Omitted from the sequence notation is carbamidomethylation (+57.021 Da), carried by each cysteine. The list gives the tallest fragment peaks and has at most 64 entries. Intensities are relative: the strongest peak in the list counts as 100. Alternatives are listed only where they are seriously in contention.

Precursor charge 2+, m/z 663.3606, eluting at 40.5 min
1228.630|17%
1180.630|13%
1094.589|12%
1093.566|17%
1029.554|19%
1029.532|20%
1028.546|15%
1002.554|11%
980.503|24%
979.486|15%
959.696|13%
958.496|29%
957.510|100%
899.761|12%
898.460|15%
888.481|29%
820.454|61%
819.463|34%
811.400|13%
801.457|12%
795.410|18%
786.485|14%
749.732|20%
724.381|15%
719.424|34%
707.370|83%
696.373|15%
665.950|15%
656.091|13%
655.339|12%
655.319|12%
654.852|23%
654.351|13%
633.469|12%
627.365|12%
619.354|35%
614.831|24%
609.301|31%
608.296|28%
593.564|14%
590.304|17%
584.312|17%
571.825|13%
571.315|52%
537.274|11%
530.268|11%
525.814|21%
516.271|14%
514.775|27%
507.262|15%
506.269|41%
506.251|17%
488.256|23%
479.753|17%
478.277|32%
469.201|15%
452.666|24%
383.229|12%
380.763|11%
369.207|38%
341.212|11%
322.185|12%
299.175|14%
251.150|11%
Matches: {"PSLAHLVTCLSK": "99%"}
Modifications: only the fixed ones
Elemental formula: C58H100N16O17S
Matched intensity: 49%
Bond coverage: 10 of 11
Measured neutral mass: 1324.707 Da
Order not shown by the fragments: L10-S11
Assigned peaks:
ion	m/z
int. HL	251.150
int. LAH	322.185
a4	341.212
b4	369.207
b5-H2O	488.256
b5	506.269
y4	507.262
y9²⁺	514.775
y10²⁺	571.315
b11²⁺	590.304
y5	608.296
y11²⁺	614.831
b6	619.354
parent-H2O²⁺	654.351
parent-NH3²⁺	654.852
y6	707.370
b8-H2O	801.457
b8	819.463
y7	820.454
y8	957.510
b9	979.486
y9	1028.546

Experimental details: Recorded for this sample: organism: Macaca fascicularis; material: sperm. The digest was prepared with trypsin. Spectra from timsTOF Pro.